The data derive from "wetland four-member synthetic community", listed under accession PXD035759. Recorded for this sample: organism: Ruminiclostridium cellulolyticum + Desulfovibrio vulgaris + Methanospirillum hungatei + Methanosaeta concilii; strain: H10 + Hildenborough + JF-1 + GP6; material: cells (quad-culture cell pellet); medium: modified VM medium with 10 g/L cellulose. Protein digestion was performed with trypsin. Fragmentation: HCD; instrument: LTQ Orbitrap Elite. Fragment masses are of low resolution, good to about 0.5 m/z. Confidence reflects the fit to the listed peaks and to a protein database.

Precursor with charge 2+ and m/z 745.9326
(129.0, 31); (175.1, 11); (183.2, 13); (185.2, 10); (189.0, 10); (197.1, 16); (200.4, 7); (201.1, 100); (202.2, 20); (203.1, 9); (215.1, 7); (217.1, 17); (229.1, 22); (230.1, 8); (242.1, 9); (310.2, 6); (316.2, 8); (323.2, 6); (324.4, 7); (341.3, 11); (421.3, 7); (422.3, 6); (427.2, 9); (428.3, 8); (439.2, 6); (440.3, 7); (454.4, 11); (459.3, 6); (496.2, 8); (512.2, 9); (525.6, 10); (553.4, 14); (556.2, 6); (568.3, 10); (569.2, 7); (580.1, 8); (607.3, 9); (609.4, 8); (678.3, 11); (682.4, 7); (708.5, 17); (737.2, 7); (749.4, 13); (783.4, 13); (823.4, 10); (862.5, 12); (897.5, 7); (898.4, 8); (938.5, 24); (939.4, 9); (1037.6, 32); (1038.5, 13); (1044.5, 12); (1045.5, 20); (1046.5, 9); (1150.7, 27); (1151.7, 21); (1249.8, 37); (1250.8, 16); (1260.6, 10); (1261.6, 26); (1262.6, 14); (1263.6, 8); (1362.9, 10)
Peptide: KLVLVDDVIYTGR 0.99
Modified residues: none
Monoisotopic mass: 1489.8504 Da
Precursor mass error: +0.1 ppm
Matched intensity: 39%
Bond coverage: 10 of 12
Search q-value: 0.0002
Precursor neutral mass: 1489.851 Da
Order taken from the database: Y10-G12
Interpreted peaks: 175.1 (y1); 496.2 (y4); 609.4 (y5); 708.5 (y6); 823.4 (y7); 938.5 (y8); 1037.6 (y9); 1150.7 (y10); 1249.8 (y11); 1362.9 (y12); 242.1 (b2); 341.3 (b3); 454.4 (b4); 553.4 (b5); 783.4 (b7); 215.1 (y2-NH3); 316.2 (y3-NH3); 323.2 (b3-H2O); 324.4 (b3-NH3); 737.2 (precursor-H2O++); 939.4 (y8 M+1); 1038.5 (y9 M+1); 1151.7 (y10 M+1); 1250.8 (y11 M+1)